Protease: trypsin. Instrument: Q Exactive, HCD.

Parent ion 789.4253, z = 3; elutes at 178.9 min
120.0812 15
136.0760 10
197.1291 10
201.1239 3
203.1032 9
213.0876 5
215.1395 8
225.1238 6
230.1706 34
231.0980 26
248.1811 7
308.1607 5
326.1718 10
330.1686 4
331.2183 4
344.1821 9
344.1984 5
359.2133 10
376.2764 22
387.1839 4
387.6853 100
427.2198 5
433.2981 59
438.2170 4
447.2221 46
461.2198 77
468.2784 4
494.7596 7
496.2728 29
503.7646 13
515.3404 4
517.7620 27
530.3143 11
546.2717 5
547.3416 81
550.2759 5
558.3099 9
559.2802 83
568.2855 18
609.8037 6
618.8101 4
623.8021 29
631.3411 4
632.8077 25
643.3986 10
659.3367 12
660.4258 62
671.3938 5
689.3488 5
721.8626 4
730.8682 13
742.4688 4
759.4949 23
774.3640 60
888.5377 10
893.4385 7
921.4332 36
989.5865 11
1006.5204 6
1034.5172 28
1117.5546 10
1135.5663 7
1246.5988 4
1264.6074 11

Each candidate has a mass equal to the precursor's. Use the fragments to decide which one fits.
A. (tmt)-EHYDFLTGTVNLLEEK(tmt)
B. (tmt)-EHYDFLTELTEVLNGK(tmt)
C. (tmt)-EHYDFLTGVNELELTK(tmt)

B - (tmt)-EHYDFLTELTEVLNGK(tmt). Matched b and y ions per candidate: 13 for A, 22 for B and 13 for C.

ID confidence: confident
What each peak is: b4^2 at 387.6853 | b7-H2O^2 at 559.2802 | y3 at 547.3416 | b5^2 at 461.2198 | y4 at 660.4258 | b4 at 774.3640 | y2 at 433.2981 | b5 at 921.4332 | intact tag at 230.1706 | b2 at 496.2728 | b8-H2O^2 at 623.8021 | b6 at 1034.5172 | b6^2 at 517.7620 | internal TE at 231.0980 | b8^2 at 632.8077 | y5 at 759.4949 | y1 at 376.2764 | b7^2 at 568.2855 | imm(F) at 120.0812 | b10-H2O^2 at 730.8682 | b3 at 659.3367 | b8 at 1264.6074 | y7 at 989.5865 | y3-NH3 at 530.3143 | internal LTE-H2O at 326.1718 | b1 at 359.2133 | y4-NH3 at 643.3986 | internal LT-H2O at 197.1291 | b7-H2O at 1117.5546 | y6 at 888.5377 | imm(Y) at 136.0760 | internal LTE at 344.1821 | internal TE-CO at 203.1032 | internal LT at 215.1395 | b7 at 1135.5663 | a5 at 893.4385 | a6 at 1006.5204 | internal TE-H2O at 213.0876 | b9^2 at 689.3488 | a2 at 468.2784 | b3^2 at 330.1686 | y5-NH3 at 742.4688 | b8-H2O at 1246.5988 | a3 at 631.3411 | a1 at 331.2183